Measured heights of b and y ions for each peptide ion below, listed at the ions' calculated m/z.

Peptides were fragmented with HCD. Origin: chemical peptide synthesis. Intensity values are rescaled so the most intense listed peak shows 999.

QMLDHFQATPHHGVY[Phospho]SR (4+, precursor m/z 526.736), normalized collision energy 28
175.119 30 y1
253.094 150 y3^2
344.819 50 y8^3
386.676 30 b6^2
399.668 799 y6^2
468.198 230 y7^2
516.724 859 y8^2
539.575 350 y13^3
567.248 160 y9^2
577.918 769 y14^3
602.767 360 y10^2
615.612 999 y15^3
659.293 420 y16^3
661.271 829 y5
666.796 60 y11^2
740.330 440 y12^2
772.345 110 b6
798.329 340 y6

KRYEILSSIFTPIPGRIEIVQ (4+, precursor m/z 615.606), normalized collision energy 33
147.076 999 y1
246.145 100 y2
402.242 20 b6^2
445.758 10 b7^2
446.919 30 b11^3
456.269 110 y8^2
479.270 20 b12^3
489.274 100 b8^2
545.816 180 b9^2
577.309 10 b4
619.351 150 b10^2
620.356 30 b16^3
669.874 250 b11^2
690.393 30 b5
718.401 40 b12^2
774.943 20 b13^2
803.477 30 b6
814.478 20 y7
890.509 10 b7
911.531 450 y8
977.541 40 b8
1051.094 50 b18^2
1090.625 30 b9
1107.636 40 b19^2
1121.668 20 y10

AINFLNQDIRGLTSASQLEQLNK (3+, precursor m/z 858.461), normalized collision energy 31
147.113 190 y1
185.128 340 b2
261.156 220 y2
299.171 579 b3
374.240 130 y3
446.240 310 b4
502.298 160 y4
631.341 160 y5
744.425 150 y6
772.923 130 y14^2
801.425 70 b7
829.465 360 y15^2
872.484 80 y7
886.979 100 y16^2
951.008 290 y17^2
959.516 170 y8
1008.029 999 y18^2
1064.572 869 y19^2
1117.585 180 y10
1138.106 470 y20^2
1195.127 609 y21^2
1218.632 160 y11
1355.743 70 b12
1543.823 70 b14

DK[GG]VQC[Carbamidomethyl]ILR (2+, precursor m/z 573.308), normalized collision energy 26
175.119 150 y1
288.203 150 y2
358.172 260 b2
401.287 80 y3
457.241 290 b3
515.795 240 y7^2
561.318 300 y4
585.299 60 b4
689.376 759 y5
745.330 30 b5
788.445 999 y6
858.414 60 b6
971.498 70 b7

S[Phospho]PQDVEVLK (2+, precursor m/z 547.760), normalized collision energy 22
147.113 200 y1
260.197 150 y2
265.058 60 b2
359.265 90 y3
393.117 100 b3
415.735 90 y7^2
464.261 999 y8^2
488.308 160 y4
508.144 40 b4
587.376 110 y5
607.212 30 b5
702.403 559 y6
736.255 40 b6
830.462 300 y7
835.323 20 b7
927.515 70 y8
948.407 20 b8

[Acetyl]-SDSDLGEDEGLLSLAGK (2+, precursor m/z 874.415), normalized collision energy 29
147.113 150 y1
204.134 480 y2
245.077 100 b2
275.171 450 y3
332.109 110 b3
388.255 230 y4
447.136 659 b4
475.287 579 y5
560.220 310 b5
588.372 340 y6
617.241 220 b6
651.351 60 y13^2
701.456 70 y7
746.284 170 b7
758.477 270 y8
887.520 170 y9
1002.547 500 y10
1047.375 170 b10
1131.589 210 y11
1160.459 60 b11
1188.611 999 y12
1301.695 160 y13

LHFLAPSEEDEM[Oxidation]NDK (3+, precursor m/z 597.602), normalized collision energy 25
147.113 179 y1
251.150 194 b2
262.140 60 y2
340.200 149 b6^2
376.183 119 y3
383.716 60 b7^2
384.147 45 y6^2
398.219 134 b3
448.237 75 b8^2
448.669 60 y7^2
511.303 149 b4
512.759 15 b9^2
513.190 45 y8^2
523.218 134 y4
570.272 60 b10^2
582.340 999 b5
605.232 328 y10^2
634.793 15 b11^2
640.751 15 y11^2
652.261 179 y5
679.393 30 b6
766.425 119 b7
767.288 492 y6
895.467 194 b8
896.330 283 y7
1024.510 30 b9
1025.373 104 y8
1112.405 60 y9

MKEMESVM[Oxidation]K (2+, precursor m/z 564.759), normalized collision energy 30
147.113 100 y1
260.143 340 b2
294.148 170 y2
389.185 220 b3
393.217 40 y3
480.249 140 y4
499.238 500 y8^2
520.226 40 b4
609.291 170 y5
649.268 60 b5
740.332 330 y6
835.369 60 b7
869.374 999 y7
982.404 40 b8
997.469 150 y8

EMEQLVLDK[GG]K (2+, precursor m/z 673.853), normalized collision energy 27
147.113 70 y1
261.090 180 b2
389.251 440 y2
390.133 90 b3
479.290 50 y7^2
504.278 420 y3
518.192 140 b4
543.811 90 y8^2
609.332 40 y9^2
617.362 969 y4
631.276 220 b5
716.430 999 y5
730.344 130 b6
829.514 579 y6
843.428 30 b7
957.573 230 y7
1086.615 260 y8
1200.593 20 b9